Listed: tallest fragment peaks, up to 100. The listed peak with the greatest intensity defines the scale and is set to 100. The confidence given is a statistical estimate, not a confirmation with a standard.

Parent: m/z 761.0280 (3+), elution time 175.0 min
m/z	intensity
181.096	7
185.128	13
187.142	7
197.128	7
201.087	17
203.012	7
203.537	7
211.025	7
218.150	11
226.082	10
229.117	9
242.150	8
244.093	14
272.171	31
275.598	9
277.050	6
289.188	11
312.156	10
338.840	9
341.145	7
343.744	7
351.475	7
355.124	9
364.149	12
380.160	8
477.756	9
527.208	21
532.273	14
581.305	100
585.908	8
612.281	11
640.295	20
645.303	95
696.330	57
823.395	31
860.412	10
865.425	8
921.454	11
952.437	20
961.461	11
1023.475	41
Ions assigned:
y2 218.150
b3-H2O 226.082
b3 244.093
y3 289.188
b4-H2O 355.124
int AEY 364.149
b6-H2O 527.208
y5 532.273
b7-H2O 640.295
y7 823.395
y15-NH3²⁺ 860.412
y8 952.437
y9 1023.475
Putative IDs:
1) DGAEATILQDMIAEYQENAAK | 0.90
Modifications: none
Elemental formula: C96H153N25O37S
Monoisotopic mass: 2280.0580 Da
Precursor error: +1.8 ppm
Bond coverage: 7 of 20
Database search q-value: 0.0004
Source protein: DNA mismatch repair protein MutL (mutL, Q8KAX3)
Protein positions: 536-556
Taxon: Chlorobaculum tepidum
Residues the ladder does not order: D1-A3, E4-I12, Y15-Q16, E17-N18, A20-K21

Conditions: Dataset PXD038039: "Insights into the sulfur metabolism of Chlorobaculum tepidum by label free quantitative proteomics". This one is from Chlorobaculum tepidum TLS. Sample conditions: material: whole cell lysate; time: 40 hours post incubation. The peptides result from digestion with trypsin. Fragmentation was done with HCD.